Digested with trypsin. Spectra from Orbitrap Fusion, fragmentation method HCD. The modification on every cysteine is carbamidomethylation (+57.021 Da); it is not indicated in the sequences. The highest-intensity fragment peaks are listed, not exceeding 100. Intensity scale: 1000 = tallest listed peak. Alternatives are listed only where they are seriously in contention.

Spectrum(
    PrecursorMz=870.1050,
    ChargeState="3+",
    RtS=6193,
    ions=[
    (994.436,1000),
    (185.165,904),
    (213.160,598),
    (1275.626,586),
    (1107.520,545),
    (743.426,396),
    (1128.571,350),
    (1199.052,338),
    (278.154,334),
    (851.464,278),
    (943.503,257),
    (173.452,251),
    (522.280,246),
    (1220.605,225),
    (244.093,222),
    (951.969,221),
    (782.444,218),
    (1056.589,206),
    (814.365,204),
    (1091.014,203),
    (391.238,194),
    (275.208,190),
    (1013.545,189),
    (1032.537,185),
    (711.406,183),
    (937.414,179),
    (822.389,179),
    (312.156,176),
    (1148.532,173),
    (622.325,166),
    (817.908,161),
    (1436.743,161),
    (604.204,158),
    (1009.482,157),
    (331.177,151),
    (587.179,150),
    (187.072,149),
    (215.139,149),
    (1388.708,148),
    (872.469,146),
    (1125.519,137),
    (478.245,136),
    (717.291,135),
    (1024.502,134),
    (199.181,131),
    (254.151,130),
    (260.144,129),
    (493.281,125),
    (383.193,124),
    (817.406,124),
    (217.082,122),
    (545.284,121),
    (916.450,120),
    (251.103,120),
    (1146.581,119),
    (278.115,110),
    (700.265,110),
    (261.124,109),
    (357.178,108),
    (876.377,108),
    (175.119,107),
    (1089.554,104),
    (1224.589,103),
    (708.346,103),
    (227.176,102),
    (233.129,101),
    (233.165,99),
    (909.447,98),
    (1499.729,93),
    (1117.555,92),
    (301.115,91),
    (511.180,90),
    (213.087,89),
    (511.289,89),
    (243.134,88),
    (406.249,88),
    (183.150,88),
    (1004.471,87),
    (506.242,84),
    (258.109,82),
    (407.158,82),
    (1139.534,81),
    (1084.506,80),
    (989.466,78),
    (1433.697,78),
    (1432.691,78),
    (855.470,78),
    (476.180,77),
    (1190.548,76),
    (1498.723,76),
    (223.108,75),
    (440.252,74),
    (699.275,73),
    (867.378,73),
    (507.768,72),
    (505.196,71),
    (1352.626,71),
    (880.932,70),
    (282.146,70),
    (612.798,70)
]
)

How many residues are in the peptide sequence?
Number of residues: 25.

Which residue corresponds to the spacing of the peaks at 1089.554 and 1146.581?
Delta = 57.027; match: glycine (G) (residue mass 57.021).

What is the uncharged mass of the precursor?
M = (m/z − 1.00728) × 3 = 2607.293 Da.

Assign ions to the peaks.
244.093 (int GGE); 254.151 (b3-H2O); 260.144 (y2-H2O); 261.124 (y2-NH3); 278.115 (int YGG); 278.154 (y2); 301.115 (int NGE); 312.156 (int PDV); 357.178 (int GGEL); 383.193 (int PDVA); 391.238 (y3); 407.158 (int YGGE); 440.252 (int KPDV); 507.768 (b10-H2O^2); 522.280 (y4); 545.284 (b11^2); 708.346 (y6); 711.406 (b7); 782.444 (b8); 822.389 (y7); 851.464 (b9-H2O); 937.414 (y8); 994.436 (y9); 1032.537 (b10); 1089.554 (b11); 1107.520 (y10); 1128.571 (b12-H2O); 1146.581 (b12); 1220.605 (y11); 1275.626 (b13); 1388.708 (b14)

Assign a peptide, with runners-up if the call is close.
GTIKPDVASYGGELLLGDNGEMIMK
Match probability: 0.99

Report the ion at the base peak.
m/z 994.436 is labelled y9, which refers to the last 9 residues (GDNGEMIMK), charge 1+.

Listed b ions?
b7, b8, b10, b11, b12, b13 and b14.

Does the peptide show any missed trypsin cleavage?
Zero.

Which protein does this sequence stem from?
Peptidase S8/S53 domain-containing protein (HMPREF0397_1075, D5RCZ0), residues 286 to 310.